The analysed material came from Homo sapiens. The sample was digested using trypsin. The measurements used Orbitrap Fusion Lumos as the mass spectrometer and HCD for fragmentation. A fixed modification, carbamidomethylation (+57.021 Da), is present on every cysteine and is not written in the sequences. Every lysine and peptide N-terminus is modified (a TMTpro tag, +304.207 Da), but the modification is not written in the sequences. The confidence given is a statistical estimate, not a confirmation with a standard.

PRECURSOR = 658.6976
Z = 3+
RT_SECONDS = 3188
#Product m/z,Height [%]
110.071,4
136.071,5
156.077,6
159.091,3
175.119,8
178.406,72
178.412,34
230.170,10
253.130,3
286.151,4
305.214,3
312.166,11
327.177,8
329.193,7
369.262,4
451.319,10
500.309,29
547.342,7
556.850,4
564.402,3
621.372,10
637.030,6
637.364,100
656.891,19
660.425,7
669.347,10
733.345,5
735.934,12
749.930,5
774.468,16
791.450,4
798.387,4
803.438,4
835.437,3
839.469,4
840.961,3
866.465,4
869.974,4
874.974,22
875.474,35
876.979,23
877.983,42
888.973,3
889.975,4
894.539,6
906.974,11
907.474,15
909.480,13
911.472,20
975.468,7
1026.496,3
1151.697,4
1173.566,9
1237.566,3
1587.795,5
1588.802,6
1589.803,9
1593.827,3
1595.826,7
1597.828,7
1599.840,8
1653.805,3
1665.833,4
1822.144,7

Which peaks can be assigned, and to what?
175.12: y1 +R; 329.19: y3 +PG; 733.35: y6 +AWM[+15.9949]; 975.47: y8 +IE; 1237.57: y10 +FD; 369.26: b1^2+ +K; 500.31: b3^2+ +FD; 556.85: b4^2+ +I; 621.37: b5^2+ +E; 656.89: b6^2+ +A; 749.93: b7^2+ +W; 312.17: y3-NH3; 669.35: y6-CH4SO; 798.39: y7-CH4SO; 911.47: y8-CH4SO; 1026.50: y9-CH4SO; 1173.57: y10-CH4SO; 637.36: p-CH4SO^3+; 159.09: imm. W; 305.21: tag ion

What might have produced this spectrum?
KFDIEAWM[+15.9949]PGR, probability 99%

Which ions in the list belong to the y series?
y1, y3, y6, y8 and y10.

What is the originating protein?
Serine--tRNA ligase, mitochondrial (SARS2, Q9NP81), residues 403 to 413.